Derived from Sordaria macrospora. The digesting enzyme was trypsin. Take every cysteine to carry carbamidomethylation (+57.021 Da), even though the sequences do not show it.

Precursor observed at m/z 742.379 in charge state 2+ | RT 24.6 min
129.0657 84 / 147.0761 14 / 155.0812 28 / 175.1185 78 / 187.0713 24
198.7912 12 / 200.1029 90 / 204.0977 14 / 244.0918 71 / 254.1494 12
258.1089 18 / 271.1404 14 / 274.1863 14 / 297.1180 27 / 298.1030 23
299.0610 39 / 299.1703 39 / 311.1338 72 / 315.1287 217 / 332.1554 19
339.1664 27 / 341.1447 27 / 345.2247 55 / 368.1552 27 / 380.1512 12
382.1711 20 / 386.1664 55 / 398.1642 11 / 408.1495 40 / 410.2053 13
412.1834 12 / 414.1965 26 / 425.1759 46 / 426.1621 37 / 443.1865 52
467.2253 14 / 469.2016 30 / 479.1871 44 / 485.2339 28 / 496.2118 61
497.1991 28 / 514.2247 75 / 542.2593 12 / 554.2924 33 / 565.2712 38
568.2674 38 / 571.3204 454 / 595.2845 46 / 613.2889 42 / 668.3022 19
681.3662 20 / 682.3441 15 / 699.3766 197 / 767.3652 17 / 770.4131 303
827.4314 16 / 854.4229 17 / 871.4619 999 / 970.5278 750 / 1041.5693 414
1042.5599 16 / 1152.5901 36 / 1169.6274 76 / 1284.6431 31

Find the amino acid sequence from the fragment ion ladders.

Neutral precursor mass: 1482.743 Da, from m/z 742.379 at charge 2+.

y series (read from the C-terminus; start 19.018, water plus a proton):
y1 175.1185: +156.1007 = R
y2 274.1863: +99.0678 = V
y3 345.2247: +71.0384 = A
y5 571.3204: +226.0957 = a gap consistent with E + P
y6 699.3766: +128.0562 = Q
y7 770.4131: +71.0365 = A
y8 871.4619: +101.0488 = T
y9 970.5278: +99.0659 = V
y10 1041.5693: +71.0415 = A
y11 1169.6274: +128.0581 = Q
y12 1284.6431: +115.0157 = D
Last y ion to whole peptide (MH+): 199.11 = a gap consistent with A + Q

The b series is read from the N-terminus and starts from a proton (1.007):
b 129.0657: +128.0584 = a gap consistent with Q, or A + G
b 200.1029: +71.0372 = A
b 315.1287: +115.0258 = D
b 443.1865: +128.0578 = Q
b 514.2247: +71.0382 = A
b 613.2889: +99.0642 = V

These singly charged ions give only part of the sequence: <gap 128.0584>ADQAVTAQ<gap 226.0957>AVR.

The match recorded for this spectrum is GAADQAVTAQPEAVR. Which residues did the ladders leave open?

128.0584 = GA (calculated 128.059)
226.0957 = PE (calculated 226.095)
Total: 1482.743 Da calculated, 1482.743 Da from the precursor.

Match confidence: 0.99
Matched peaks: b2 129.0657 | y1 175.1185 | internal AD 187.0713 | b3 200.1029 | internal DQ 244.0918 | internal AAD 258.1089 | y2 274.1863 | b4-H2O 297.1180 | internal QAV 299.1703 | b4 315.1287 | y3 345.2247 | internal AADQ 386.1664 | internal DQAV 414.1965 | b5-H2O 425.1759 | b5-NH3 426.1621 | b5 443.1865 | b6-H2O 496.2118 | b6-NH3 497.1991 | b6 514.2247 | y5-NH3 554.2924 | y5 571.3204 | b7-H2O 595.2845 | b7 613.2889 | y6-H2O 681.3662 | y6-NH3 682.3441 | y6 699.3766 | b9-H2O 767.3652 | y7 770.4131 | y8 871.4619 | y9 970.5278 | y10 1041.5693 | y11-NH3 1152.5901 | y11 1169.6274 | y12 1284.6431